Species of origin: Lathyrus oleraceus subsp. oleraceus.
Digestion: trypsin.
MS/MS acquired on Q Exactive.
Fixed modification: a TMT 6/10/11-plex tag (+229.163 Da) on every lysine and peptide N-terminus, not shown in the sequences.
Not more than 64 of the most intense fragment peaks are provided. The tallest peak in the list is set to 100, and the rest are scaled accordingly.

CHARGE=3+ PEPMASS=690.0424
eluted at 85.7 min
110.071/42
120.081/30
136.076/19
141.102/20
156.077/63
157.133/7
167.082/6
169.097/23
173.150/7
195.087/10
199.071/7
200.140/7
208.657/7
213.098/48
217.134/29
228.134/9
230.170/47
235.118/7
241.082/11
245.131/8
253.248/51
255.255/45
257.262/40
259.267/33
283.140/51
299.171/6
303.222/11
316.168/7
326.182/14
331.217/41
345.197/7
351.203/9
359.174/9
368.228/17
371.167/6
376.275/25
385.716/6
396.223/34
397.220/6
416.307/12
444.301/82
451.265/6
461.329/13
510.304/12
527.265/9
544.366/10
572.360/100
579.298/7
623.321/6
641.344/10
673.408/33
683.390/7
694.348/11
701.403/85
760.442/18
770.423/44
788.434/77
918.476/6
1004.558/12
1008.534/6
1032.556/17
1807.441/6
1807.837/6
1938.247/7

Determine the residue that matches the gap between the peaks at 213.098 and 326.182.
Observed 113.084, residue mass 113.084, matched to leucine or isoleucine (L/I).

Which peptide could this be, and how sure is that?
TIQESPFPANLMLALGH (99%)

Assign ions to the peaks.
imm H = 110.071; imm F = 120.081; internal-PA-28 = 141.102; y1 = 156.077; internal-PA = 169.097; y2-18 = 195.087; internal-NL-28 = 200.140; y2 = 213.098; internal-PF-28 = 217.134; internal-NL = 228.134; cleaved tag = 230.170; internal-PF = 245.131; internal-PAN = 283.140; internal-ANL = 299.171; a1 = 303.222; internal-MLA = 316.168; y3 = 326.182; b1 = 331.217; internal-NLM = 359.174; internal-PANL = 396.223; y4 = 397.220; a2 = 416.307; b2 = 444.301; y5 = 510.304; internal-PANLM = 527.265; a3 = 544.366; b3 = 572.360; y6 = 641.344; a4 = 673.408; b4-18 = 683.390; b4 = 701.403; a5 = 760.442; b5-18 = 770.423; b5 = 788.434; a7 = 1004.558; b7 = 1032.556

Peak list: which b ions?
b1, b2, b3, b4, b5 and b7.